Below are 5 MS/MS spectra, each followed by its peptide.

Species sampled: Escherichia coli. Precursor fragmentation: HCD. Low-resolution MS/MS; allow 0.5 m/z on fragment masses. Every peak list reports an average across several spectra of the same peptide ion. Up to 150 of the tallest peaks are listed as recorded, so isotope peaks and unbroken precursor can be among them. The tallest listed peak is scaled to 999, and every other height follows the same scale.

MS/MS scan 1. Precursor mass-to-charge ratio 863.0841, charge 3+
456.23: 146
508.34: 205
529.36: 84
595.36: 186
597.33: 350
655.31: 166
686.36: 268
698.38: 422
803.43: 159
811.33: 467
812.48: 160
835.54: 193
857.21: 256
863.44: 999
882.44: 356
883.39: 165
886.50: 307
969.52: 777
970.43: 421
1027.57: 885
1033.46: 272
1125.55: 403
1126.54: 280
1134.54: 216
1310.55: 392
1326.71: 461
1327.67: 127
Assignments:
- y9, 969.52
- y7, 811.33
- y6, 698.38
- y9 M+1, 970.43
- y11, 1125.55
- y13, 1310.55
- y8, 882.44
- y5, 597.33
- b9-H2O, 886.50
- y11 M+1, 1126.54
- b10, 1033.46
- b7-H2O, 686.36
- prec-H2O^3, 857.21
- y8 M+1, 883.39
- y7 M+1, 812.48
- b8, 803.43
Shortlist:
  EM(+15.99)GTGLVVTELMGQGVSAITGDYSR - 90%
Intensity explained: 60%

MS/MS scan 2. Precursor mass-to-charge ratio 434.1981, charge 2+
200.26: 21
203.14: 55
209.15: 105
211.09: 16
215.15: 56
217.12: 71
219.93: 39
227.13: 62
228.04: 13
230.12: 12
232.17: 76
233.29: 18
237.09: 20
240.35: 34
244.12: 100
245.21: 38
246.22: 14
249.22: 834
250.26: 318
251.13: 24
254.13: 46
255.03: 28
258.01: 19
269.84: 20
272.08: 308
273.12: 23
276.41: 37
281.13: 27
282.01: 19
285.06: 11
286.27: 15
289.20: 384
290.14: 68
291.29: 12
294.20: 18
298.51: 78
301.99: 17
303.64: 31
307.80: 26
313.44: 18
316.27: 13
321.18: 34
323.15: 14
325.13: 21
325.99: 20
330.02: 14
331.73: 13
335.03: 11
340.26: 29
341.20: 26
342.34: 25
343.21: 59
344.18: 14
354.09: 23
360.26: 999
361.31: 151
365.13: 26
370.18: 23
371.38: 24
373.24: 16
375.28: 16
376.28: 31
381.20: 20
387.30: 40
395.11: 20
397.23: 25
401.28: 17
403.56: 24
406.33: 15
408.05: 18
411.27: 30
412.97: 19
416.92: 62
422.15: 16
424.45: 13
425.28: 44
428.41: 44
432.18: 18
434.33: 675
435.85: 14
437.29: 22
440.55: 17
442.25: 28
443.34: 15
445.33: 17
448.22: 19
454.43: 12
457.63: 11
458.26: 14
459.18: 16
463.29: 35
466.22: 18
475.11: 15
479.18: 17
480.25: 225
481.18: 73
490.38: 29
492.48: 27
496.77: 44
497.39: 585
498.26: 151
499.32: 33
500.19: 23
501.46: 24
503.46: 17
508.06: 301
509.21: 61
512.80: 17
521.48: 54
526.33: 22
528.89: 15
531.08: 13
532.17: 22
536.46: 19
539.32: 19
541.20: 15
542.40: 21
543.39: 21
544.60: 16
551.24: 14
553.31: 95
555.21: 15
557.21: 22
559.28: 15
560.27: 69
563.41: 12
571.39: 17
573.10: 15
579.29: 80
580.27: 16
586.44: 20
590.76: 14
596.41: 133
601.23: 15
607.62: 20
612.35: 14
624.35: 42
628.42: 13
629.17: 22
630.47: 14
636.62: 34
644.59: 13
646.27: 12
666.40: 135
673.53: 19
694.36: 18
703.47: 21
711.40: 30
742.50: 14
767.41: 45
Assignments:
- y4, 360.26
- y5^2, 249.22
- y5, 497.39
- y3, 289.20
- b2, 272.08
- y5-NH3 or a4, 480.25
- y4 M+1, 361.31
- y5 M+1, 498.26
- y6, 596.41
- a2, 244.12
- b5, 579.29
- y2, 232.17
- y2-NH3, 215.15
- b2-H2O, 254.13
- b5 M+1, 580.27
Shortlist:
  C(+39.99)QVHAGGR - 99%
Intensity explained: 46%

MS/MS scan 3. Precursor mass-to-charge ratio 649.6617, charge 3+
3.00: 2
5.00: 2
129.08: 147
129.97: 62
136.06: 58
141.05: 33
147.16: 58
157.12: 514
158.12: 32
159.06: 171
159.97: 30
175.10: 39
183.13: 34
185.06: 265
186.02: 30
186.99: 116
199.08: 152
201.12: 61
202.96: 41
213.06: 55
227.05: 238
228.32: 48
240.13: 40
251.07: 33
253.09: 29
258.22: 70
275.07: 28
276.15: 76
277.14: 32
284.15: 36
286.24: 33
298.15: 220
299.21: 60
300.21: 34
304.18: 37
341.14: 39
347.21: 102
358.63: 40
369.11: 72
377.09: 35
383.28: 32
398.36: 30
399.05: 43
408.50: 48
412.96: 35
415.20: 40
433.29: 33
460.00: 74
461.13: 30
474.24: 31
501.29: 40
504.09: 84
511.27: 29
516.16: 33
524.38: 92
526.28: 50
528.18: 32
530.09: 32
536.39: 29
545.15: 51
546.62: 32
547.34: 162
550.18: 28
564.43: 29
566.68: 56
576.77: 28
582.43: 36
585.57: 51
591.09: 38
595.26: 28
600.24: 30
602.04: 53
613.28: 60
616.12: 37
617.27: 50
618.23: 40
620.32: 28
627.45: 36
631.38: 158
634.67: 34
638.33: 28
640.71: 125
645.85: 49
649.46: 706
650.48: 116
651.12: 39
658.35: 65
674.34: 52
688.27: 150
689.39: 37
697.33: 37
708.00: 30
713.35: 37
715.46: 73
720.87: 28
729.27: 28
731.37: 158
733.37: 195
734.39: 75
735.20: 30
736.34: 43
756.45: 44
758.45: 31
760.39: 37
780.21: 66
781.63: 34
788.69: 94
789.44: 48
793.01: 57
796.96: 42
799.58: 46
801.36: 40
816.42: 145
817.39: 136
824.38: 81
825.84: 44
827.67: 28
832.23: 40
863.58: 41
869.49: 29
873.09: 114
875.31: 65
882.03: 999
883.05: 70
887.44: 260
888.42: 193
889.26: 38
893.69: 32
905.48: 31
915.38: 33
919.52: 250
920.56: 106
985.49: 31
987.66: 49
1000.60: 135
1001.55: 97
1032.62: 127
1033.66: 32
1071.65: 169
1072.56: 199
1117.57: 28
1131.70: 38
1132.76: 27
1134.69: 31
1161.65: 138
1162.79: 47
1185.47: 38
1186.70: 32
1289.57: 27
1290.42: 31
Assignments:
- y16^2, 882.03
- a2, 157.12
- b2, 185.06
- y8, 919.52
- y7, 733.37
- imm W, 159.06
- y5, 547.34
- y13^2, 731.37
- y1-H2O, 129.08
- y10, 1161.65
- y9, 1032.62
- y16-H2O^2, 873.09
- y8 M+1, 920.56
- y3, 347.21
- y15^2, 824.38
- y2, 276.15
- y7 M+1, 734.39
- y7-H2O, 715.46
- y2-H2O, 258.22
- b7, 658.35
- y1, 147.16
- y10 M+1, 1162.79
- b9, 915.38
- y9 M+1, 1033.66
Shortlist:
  ALN(+0.98)ADDGKEIWSVSLAEK - 99%
Intensity explained: 35%

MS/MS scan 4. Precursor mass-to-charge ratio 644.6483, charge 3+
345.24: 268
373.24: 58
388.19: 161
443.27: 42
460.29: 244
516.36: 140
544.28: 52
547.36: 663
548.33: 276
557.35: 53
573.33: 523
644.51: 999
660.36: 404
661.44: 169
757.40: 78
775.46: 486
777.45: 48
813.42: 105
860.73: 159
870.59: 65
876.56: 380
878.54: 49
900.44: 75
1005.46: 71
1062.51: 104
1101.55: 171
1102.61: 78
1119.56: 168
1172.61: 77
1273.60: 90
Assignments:
- y5, 547.36
- y7, 775.46
- y6, 660.36
- y8, 876.56
- y5 M+1, 548.33
- y3, 345.24
- y4, 460.29
- y11-H2O, 1101.55
- y6 M+1, 661.44
- y11, 1119.56
- y7^2, 388.19
- b10, 813.42
- y10, 1062.51
- y7-H2O, 757.40
- y11-H2O M+1, 1102.61
- y12-H2O, 1172.61
- y9, 1005.46
- b6, 557.35
- y4-NH3, 443.27
Shortlist:
  AGLIN(+0.98)SGGAAGGETDLSDAVR - 99%
Intensity explained: 64%

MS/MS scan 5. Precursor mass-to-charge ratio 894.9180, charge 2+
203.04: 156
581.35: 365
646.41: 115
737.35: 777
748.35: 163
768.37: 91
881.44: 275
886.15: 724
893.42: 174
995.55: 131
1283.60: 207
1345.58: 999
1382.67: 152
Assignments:
- y12, 1345.58
- y13^2, 737.35
- prec-H2O^2, 886.15
- y8, 881.44
- y7-H2O or b14^2, 748.35
- b2, 203.04
- b13, 1382.67
- b6, 646.41
Shortlist:
  DSLKDSFDDSSANLFK - 90%
Intensity explained: 78%